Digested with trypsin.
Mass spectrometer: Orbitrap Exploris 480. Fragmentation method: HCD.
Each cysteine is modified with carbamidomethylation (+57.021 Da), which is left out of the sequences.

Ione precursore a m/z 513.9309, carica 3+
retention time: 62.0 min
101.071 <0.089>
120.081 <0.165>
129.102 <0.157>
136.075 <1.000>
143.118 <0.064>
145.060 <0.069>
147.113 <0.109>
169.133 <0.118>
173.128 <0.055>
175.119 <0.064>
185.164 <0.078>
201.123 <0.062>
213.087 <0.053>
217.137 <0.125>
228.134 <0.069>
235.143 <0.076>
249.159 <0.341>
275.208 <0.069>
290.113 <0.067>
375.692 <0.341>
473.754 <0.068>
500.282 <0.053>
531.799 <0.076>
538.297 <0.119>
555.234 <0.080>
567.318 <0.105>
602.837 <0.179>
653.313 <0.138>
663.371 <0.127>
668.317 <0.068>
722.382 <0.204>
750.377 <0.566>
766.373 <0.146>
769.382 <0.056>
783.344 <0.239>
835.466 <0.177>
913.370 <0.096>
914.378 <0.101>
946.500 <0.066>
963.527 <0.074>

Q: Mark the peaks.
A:
101.07: immonium Q
120.08: immonium F
129.10: y1-H2O+
136.08: immonium Y
145.06: a2+
147.11: y1+
228.13: internal VQ
275.21: y2+
473.75: y8-NH3++
500.28: y4-H2O+
531.80: y9++
567.32: y10++
602.84: y11++
722.38: y6+
835.47: y7+
946.50: y8-NH3+
963.53: y8+

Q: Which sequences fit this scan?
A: DGYAAVQLGFQDKK
Chance of being right: 99%
Probably mixed in: LMDIGCYR, 2+, precursor 514.24. Ions: y1+ 175.12, y4+ 555.23, y5+ 668.32, y6+ 783.34, y7+ 914.38